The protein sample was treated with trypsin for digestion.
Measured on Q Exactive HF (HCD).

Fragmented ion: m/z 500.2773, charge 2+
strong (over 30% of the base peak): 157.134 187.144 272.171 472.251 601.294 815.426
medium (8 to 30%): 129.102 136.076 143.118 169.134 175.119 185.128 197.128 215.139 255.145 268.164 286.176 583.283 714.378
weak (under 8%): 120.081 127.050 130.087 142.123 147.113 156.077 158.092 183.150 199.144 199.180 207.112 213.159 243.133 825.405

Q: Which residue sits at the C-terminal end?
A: Arginine, symbol R.

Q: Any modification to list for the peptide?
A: No modifications to list.

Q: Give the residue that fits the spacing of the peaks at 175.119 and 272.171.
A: The step is 97.052; proline (P) has residue mass 97.053 and matches it.

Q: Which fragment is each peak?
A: 175.119 y1 +R, 272.171 y2 +P, 472.251 y4 +AE, 601.294 y5 +E, 714.378 y6 +I, 815.426 y7 +T, 185.128 b2 +AI, 286.176 b3 +T, 158.092 y1-NH3, 255.145 y2-NH3, 583.283 y5-H2O, 268.164 b3-H2O, 157.134 a2, 187.144 int IT-CO, 197.128 int IT-H2O, 215.139 int IT, 243.133 int IE

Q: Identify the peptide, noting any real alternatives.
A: AITIEAEPR
Confidence: 99%

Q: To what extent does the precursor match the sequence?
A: Using the theoretical m/z of 500.2771, one obtains an error of +0.4 ppm.